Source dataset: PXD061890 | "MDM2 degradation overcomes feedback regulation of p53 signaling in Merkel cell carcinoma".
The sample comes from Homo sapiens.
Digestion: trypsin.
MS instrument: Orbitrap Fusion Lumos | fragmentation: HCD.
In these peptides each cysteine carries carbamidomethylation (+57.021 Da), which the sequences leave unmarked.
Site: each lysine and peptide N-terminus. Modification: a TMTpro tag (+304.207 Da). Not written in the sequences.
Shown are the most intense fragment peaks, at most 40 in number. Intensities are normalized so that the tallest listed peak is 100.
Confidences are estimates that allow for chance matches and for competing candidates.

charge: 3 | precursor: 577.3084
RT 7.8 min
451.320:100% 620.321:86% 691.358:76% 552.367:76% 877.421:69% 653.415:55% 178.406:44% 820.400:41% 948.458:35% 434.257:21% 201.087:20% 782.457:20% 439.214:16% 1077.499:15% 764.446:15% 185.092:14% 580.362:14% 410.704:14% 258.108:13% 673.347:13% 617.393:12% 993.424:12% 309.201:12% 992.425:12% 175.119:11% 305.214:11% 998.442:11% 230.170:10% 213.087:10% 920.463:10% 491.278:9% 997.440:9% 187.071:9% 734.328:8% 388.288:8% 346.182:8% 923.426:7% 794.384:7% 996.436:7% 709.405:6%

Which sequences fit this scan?
- EGEAEGAETTK [near certain, 99%]

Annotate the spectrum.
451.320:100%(y1) 620.321:86%(b3) 691.358:76%(b4) 552.367:76%(y2) 877.421:69%(b6) 653.415:55%(y3) 178.406:44%(none) 820.400:41%(b5) 948.458:35%(b7) 434.257:21%(b1) 201.087:20%(internal-EA) 782.457:20%(y4) 439.214:16%(none) 1077.499:15%(b8) 764.446:15%(y4-18) 185.092:14%(none) 580.362:14%(none) 410.704:14%(none) 258.108:13%(internal-GEA) 673.347:13%(b4-18) 617.393:12%(none) 993.424:12%(none) 309.201:12%(none) 992.425:12%(none) 175.119:11%(none) 305.214:11%(tag ion) 998.442:11%(none) 230.170:10%(none) 213.087:10%(none) 920.463:10%(a7) 491.278:9%(b2) 997.440:9%(none) 187.071:9%(internal-GE) 734.328:8%(none) 388.288:8%(none) 346.182:8%(none) 923.426:7%(none) 794.384:7%(none) 996.436:7%(none) 709.405:6%(none)

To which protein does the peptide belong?
Serine/threonine-protein kinase Chk2 (CHEK2, O96017), residues 524 to 534.

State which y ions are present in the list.
y1, y2, y3 and y4.

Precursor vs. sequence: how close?
The theoretical value, m/z 577.3082, yields a relative error of +0.4 ppm.

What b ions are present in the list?
b1, b2, b3, b4, b5, b6, b7 and b8.